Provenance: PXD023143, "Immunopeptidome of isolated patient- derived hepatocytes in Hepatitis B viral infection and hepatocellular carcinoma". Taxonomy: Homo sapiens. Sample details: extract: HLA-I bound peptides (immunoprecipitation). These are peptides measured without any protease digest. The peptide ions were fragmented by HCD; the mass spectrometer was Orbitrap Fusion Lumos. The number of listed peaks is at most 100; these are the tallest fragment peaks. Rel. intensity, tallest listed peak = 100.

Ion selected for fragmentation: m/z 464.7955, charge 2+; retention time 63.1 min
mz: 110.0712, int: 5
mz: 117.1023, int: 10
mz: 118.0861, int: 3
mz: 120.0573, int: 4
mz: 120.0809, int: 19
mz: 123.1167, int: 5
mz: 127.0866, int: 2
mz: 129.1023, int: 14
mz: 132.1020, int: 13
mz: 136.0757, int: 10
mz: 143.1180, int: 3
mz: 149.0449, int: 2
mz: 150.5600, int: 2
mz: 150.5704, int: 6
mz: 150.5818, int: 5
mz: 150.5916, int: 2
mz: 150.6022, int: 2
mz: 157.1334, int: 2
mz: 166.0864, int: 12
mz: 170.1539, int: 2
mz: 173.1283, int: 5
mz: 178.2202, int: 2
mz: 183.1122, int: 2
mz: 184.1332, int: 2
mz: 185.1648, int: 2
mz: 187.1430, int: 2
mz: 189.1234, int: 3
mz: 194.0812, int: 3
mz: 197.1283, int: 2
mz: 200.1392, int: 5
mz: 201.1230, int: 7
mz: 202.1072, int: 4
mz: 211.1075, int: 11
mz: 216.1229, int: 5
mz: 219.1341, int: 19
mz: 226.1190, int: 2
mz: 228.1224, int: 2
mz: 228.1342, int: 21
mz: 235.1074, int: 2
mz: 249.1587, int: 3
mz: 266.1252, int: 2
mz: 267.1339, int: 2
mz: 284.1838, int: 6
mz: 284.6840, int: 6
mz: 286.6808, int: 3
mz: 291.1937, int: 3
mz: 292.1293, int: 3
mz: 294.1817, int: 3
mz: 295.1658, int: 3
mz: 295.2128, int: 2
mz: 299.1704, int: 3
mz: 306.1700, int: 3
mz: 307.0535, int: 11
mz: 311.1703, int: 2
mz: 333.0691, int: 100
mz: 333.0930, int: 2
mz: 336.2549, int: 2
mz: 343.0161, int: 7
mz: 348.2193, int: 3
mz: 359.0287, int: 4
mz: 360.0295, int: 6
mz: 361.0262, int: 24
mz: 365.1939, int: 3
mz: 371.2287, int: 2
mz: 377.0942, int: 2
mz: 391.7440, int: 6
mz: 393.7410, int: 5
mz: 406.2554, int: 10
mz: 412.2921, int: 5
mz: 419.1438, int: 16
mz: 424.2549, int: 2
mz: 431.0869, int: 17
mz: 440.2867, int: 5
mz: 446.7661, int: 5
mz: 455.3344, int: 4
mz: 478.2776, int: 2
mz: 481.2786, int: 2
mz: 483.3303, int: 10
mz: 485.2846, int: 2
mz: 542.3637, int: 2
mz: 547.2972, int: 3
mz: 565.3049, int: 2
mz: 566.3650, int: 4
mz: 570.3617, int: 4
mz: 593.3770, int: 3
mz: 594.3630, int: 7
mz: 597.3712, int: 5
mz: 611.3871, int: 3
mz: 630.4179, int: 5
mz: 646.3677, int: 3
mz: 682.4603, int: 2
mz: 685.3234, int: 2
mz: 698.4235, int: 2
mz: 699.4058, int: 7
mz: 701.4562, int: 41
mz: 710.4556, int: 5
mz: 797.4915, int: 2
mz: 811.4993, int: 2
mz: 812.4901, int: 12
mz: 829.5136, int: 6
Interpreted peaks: 132.1020 y1, 219.1341 y2, 630.4179 y6, 701.4562 y7, 829.5136 y8, 228.1342 b2, 299.1704 b3, 597.3712 b6, 710.4556 b7, 797.4915 b8, 201.1230 y2-H2O, 371.2287 y4-H2O, 811.4993 y8-H2O, 812.4901 y8-NH3, 406.2554 y8-H2O++, 211.1075 b2-NH3, 200.1392 a2, 682.4603 a7, 412.2921 internal KLGI
Top candidate: VQAKLGISL
Assignment confidence: confident, 99%
Modified residues: none
Elemental formula: C42H77N11O12
Explained intensity: 27%
Backbone bonds with an ion: 6 of 8
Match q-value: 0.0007
Organism: Homo sapiens
Measured neutral mass: 927.576 Da